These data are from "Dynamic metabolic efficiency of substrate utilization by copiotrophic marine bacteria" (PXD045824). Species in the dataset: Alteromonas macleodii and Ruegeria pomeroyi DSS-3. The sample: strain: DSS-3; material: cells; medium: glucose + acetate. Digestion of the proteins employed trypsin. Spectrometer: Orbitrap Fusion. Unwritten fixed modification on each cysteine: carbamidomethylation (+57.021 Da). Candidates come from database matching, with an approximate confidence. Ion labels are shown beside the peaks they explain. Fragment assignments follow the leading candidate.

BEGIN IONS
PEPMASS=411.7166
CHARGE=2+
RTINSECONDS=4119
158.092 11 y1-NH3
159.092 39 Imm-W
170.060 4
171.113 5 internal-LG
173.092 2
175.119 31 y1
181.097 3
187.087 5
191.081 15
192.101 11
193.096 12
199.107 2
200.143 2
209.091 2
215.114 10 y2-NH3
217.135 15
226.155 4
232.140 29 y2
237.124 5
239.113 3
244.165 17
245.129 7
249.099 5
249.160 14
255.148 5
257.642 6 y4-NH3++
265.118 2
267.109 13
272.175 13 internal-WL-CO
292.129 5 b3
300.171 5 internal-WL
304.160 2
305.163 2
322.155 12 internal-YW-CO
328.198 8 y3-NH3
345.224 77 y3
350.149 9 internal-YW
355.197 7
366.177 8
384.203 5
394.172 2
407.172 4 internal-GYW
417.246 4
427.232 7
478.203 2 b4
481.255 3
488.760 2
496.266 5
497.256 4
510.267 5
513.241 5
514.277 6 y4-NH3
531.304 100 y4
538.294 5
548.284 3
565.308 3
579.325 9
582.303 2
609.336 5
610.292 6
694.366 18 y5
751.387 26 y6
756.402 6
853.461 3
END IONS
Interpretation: AGYWLGR
Posterior probability: 0.99
Formula: C39H55N11O9
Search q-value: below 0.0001
Stretches of unproven order: none
Probably mixed in: LYTPFVHEPK (3+), giving 244.165 y2 | 510.267 y4 | 609.336 y5 | 756.402 y6 | 853.461 y7